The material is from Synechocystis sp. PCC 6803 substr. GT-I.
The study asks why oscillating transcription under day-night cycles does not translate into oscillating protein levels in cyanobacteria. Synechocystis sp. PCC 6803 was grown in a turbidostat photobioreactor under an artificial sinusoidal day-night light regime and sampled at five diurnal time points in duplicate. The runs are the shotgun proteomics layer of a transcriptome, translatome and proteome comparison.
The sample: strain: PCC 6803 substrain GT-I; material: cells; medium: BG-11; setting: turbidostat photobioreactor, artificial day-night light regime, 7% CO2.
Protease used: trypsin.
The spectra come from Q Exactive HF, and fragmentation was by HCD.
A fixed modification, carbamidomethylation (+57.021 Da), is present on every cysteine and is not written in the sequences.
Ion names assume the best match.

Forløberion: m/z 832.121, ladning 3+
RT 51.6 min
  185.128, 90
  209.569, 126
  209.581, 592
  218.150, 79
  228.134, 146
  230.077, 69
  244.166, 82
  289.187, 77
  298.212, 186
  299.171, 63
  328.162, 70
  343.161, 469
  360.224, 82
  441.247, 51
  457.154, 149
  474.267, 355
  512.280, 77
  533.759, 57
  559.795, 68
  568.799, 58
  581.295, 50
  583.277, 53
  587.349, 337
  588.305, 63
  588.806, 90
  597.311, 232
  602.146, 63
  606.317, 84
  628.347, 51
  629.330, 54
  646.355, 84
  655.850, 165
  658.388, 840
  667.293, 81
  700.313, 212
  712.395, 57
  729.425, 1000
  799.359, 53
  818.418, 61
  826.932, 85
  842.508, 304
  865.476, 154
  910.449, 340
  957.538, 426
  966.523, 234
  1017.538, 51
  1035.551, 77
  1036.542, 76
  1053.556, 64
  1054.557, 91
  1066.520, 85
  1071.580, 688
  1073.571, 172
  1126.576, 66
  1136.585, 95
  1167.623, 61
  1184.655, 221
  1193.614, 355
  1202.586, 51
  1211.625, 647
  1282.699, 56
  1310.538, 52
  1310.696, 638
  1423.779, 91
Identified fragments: 218.150 is y2, 289.187 is y3, 360.224 is y4, 474.267 is y5, 587.349 is y6, 658.388 is y7, 729.425 is y8, 842.508 is y9, 957.538 is y10, 1071.580 is y11, 1184.655 is y12, 185.128 is b2, 298.212 is b3, 865.476 is b8, 966.523 is b9, 1053.556 is b10, 1211.625 is b12, 606.317 is b12++, 1310.696 is b13, 655.850 is b13++, 1423.779 is b14, 712.395 is b14++, 826.932 is b16++, 1054.557 is y11-NH3, 1035.551 is b10-H2O, 1136.585 is b11-H2O, 568.799 is b11-H2O++, 1193.614 is b12-H2O, 597.311 is b12-H2O++, 818.418 is b16-NH3++, 1282.699 is a13, 228.134 is int. LN, 230.077 is int. ND, 299.171 is int. AIN, 328.162 is int. NAAA, 343.161 is int. LND
Shortlist:
- ALIITHSETSTGVLNDLAAINAAAK [99%]
Modified residues: none
Chemical formula: C108H184N30O37
Monoisotopic mass: 2493.3439 Da
Explained intensity: 74%
Protein match: Soluble hydrogenase 42 kD subunit (sll1559, P74281)
Residues: 134-158
Measured neutral mass: 2493.341 Da
Stretches of unproven order: A1-L2, I4-E8, T11-G12, A24-K25